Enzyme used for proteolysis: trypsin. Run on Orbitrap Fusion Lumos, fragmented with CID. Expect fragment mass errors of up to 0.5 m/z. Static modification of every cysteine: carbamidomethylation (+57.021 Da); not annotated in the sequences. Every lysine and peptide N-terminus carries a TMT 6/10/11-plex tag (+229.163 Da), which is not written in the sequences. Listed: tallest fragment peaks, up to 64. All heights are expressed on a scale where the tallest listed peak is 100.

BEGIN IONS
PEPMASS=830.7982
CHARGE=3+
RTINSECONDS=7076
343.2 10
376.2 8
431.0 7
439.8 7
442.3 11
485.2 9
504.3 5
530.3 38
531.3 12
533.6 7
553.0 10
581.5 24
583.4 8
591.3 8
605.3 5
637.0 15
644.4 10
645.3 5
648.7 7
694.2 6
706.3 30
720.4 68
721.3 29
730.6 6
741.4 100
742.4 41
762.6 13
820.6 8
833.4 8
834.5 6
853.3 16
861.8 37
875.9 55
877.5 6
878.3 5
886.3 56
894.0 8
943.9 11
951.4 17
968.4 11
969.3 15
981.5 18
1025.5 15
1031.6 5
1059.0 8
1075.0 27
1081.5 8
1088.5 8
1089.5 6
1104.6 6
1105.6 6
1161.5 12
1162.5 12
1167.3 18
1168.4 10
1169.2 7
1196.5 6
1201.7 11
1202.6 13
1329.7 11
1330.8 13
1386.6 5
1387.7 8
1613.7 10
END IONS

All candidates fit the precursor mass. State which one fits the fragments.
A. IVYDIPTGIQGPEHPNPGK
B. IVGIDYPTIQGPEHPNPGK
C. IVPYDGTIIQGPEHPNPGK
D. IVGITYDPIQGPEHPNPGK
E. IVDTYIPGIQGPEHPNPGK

IVYDIPTGIQGPEHPNPGK, listed as A. b and y ion matches: 27 for A, 21 for B, 21 for C, 21 for D and 23 for E.

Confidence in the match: almost certain
Fragment assignments: 343.2 = b1, 376.2 = y1, 439.8 = y6^2, 442.3 = b2, 504.3 = y7^2, 530.3 = y3, 531.3 = y3 13C, 553.0 = y8^2, 581.5 = y9^2, 591.3 = y15^3, 605.3 = b3, 644.4 = y4, 720.4 = b4, 721.3 = b4 13C, 730.6 = y12^2, 741.4 = y5, 820.6 = y14-H2O^2, 833.4 = b5, 875.9 = b14^2, 886.3 = y15^2, 943.9 = y16^2, 1025.5 = y17^2, 1031.6 = b7, 1075.0 = y18^2, 1088.5 = b8, 1089.5 = b8 13C, 1104.6 = y8, 1161.5 = y9, 1201.7 = b9, 1329.7 = b10, 1386.6 = b11